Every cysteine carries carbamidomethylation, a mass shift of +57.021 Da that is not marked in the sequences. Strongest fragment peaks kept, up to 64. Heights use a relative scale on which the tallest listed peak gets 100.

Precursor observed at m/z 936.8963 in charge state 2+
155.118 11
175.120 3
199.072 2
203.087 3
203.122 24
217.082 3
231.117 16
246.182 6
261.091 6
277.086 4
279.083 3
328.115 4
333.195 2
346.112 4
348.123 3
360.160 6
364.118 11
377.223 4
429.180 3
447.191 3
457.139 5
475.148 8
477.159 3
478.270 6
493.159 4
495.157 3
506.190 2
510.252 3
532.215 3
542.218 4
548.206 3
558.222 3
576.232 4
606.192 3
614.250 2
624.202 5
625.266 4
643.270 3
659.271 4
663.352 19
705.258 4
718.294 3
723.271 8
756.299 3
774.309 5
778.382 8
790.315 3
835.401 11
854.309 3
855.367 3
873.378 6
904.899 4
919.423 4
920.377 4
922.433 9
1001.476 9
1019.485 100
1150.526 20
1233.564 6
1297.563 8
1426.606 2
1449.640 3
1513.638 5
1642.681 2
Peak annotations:
m/z 246.182: y(2)
m/z 377.223: y(3)
m/z 478.270: y(4)
m/z 663.352: y(6)
m/z 778.382: y(7)
m/z 835.401: y(8)
m/z 922.433: y(9)
m/z 1019.485: y(10)
m/z 1150.526: y(11)
m/z 1297.563: y(12)
m/z 1426.606: y(13)
m/z 1513.638: y(14)
m/z 1642.681: y(15)
m/z 231.117: b(2)
m/z 360.160: b(3)
m/z 447.191: b(4)
m/z 576.232: b(5)
m/z 723.271: b(6)
m/z 854.309: b(7)
m/z 1001.476: y(10)-H2O
m/z 1233.564: y(12)-CH4SO
m/z 1449.640: y(14)-CH4SO
m/z 429.180: b(4)-H2O
m/z 558.222: b(5)-H2O
m/z 659.271: b(6)-CH4SO
m/z 705.258: b(6)-H2O
m/z 790.315: b(7)-CH4SO
m/z 203.122: a(2)
m/z 904.899: precursor-CH4SO^2+
m/z 199.072: int. ES-H2O
m/z 217.082: int. ES
m/z 261.091: int. ME
m/z 277.086: int. EM(ox)
m/z 279.083: int. M(ox)M
m/z 348.123: int. MES
m/z 364.118: int. SEM(ox)
m/z 493.159: int. ESEM(ox)
m/z 495.157: int. SEM(ox)M
m/z 542.218: int. PSGDGQ
Rank 1: VMESEM(ox)MPSGDGQTMVK
Estimated probability: 0.99
PTMs: oxidation on M6
Elemental formula: C74H125N19O29S4
Matched intensity: 78%
Bond coverage: 13 of 16
Neutral mass: 1871.778 Da

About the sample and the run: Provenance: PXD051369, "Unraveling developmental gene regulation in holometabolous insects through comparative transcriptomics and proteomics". The sample analysed here came from Bombyx mori. Recorded for this sample: material: whole animal; time: pupa, day 3 post-pupation; stage: pupa. Peptides were generated by digestion with trypsin. Setup: Orbitrap Exploris 480, HCD.